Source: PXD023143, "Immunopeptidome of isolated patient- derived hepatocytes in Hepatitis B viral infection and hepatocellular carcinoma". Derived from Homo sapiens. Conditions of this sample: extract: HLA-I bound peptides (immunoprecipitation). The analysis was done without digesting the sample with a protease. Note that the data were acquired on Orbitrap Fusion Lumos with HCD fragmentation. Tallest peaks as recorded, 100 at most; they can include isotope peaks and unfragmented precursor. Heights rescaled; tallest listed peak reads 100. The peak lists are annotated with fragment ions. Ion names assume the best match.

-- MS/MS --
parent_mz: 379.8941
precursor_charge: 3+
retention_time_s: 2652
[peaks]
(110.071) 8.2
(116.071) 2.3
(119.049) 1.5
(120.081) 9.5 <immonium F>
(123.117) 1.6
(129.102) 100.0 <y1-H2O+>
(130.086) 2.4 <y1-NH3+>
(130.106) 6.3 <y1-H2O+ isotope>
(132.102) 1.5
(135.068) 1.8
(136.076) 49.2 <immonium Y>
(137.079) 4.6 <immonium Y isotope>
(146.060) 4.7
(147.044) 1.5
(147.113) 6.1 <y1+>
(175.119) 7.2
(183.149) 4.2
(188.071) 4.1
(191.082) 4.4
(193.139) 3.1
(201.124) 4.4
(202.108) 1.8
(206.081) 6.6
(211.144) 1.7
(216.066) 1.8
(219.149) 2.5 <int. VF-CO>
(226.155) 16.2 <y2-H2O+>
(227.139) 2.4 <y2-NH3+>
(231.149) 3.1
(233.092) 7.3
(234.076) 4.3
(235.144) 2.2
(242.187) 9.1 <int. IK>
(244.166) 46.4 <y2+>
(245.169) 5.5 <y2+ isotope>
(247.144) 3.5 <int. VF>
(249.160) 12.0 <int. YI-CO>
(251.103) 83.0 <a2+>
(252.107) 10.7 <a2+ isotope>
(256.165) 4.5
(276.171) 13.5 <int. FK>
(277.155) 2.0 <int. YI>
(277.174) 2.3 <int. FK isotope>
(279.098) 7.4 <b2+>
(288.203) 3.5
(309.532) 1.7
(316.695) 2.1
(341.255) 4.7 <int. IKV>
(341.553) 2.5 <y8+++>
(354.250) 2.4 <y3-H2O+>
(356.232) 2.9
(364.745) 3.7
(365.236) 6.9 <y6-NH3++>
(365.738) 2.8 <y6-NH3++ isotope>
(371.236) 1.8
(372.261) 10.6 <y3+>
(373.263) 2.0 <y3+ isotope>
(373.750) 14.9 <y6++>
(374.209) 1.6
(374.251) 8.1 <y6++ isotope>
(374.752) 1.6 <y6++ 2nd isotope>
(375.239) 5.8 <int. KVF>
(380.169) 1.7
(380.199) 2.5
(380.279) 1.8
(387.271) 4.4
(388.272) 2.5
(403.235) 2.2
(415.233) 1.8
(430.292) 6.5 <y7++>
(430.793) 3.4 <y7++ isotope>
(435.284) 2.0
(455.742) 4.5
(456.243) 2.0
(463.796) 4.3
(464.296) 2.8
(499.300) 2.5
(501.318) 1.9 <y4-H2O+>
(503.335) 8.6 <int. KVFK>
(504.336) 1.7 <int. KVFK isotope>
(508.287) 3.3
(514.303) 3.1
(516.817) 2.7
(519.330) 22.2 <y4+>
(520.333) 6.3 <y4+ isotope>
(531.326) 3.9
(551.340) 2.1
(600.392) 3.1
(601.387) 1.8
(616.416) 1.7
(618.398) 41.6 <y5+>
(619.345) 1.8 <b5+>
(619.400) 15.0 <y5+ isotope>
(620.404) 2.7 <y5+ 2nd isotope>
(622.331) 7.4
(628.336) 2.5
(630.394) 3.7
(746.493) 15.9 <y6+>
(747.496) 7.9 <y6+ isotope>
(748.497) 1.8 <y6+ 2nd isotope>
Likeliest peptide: DYIKVFKPK (99%)
Monoisotopic mass: 1136.6594 Da
Matched intensity: 78%
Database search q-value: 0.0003
From protein: Fermitin family homolog 2 (FERMT2, Q96AC1)
Position in protein: 377-385
Stretches of unproven order: none